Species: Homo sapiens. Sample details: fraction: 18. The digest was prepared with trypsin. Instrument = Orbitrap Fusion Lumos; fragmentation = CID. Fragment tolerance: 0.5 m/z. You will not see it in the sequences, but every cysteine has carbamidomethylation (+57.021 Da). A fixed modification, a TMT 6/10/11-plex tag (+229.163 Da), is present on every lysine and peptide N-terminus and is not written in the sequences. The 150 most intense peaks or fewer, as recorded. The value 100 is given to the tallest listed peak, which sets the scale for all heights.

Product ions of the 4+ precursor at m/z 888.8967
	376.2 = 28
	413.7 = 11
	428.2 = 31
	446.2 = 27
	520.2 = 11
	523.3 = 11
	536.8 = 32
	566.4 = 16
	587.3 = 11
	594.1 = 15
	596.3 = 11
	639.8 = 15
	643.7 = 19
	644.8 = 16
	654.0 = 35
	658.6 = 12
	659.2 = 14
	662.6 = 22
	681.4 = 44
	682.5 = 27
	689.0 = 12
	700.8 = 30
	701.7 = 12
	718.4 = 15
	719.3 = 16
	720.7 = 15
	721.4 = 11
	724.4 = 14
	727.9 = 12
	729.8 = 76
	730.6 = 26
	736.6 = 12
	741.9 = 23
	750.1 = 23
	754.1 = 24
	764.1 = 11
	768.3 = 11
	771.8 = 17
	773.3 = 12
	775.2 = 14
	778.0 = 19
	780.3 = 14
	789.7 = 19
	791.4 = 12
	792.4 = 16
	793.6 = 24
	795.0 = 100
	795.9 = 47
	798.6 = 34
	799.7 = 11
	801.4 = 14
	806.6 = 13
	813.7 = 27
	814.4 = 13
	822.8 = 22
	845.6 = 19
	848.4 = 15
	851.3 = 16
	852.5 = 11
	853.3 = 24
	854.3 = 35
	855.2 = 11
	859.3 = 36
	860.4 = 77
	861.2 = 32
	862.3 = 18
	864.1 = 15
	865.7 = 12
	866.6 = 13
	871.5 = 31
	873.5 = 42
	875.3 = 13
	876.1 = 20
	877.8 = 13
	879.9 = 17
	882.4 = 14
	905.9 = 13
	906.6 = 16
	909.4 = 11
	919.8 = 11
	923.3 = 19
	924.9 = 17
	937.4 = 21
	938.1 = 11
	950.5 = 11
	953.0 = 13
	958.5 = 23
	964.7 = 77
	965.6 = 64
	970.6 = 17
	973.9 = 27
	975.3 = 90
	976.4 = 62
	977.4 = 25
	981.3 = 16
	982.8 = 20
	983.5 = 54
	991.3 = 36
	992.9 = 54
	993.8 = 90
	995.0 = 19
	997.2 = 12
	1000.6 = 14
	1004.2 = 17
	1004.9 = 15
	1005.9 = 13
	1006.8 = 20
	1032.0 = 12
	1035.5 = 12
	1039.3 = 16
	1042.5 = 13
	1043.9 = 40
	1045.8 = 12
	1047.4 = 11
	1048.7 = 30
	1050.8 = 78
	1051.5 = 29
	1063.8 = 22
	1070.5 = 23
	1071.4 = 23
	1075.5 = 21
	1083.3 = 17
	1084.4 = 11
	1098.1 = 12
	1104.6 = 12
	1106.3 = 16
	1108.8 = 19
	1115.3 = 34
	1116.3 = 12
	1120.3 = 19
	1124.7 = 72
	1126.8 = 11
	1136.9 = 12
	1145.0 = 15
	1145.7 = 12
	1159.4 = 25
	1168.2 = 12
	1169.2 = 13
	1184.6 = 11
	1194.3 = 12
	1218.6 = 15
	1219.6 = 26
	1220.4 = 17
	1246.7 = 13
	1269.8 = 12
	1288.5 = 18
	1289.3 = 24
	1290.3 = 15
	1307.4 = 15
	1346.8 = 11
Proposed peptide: SEPDDSDPFSFDGPEIMGCTGCQIDW[+3.9949]K
How sure: 0.90
Modifications: oxidation to kynurenine on W26
Formula: C146[13C]8H228N34[15N]2O54S3
Theoretical neutral mass: 3551.5573 Da
Error: +0.1 ppm
Intensity explained: 23%
Bond coverage: 13 of 26
Order taken from the database: S1-E2, P3-D5, P8-F9, S10-F11, P14-I16, G18-I24
Ions assigned: y1 376.2 | b2-H2O 428.2 | b2 446.2 | y2 566.4 | y3 681.4 | b5 773.3 | y11^2 795.0 | b6 860.4 | b6 13C 861.2 | y14^2 964.7 | b7 975.3 | b7 13C 976.4 | y15^2 992.9 | b17^2 1048.7 | y16^2 1050.8 | b9 1219.6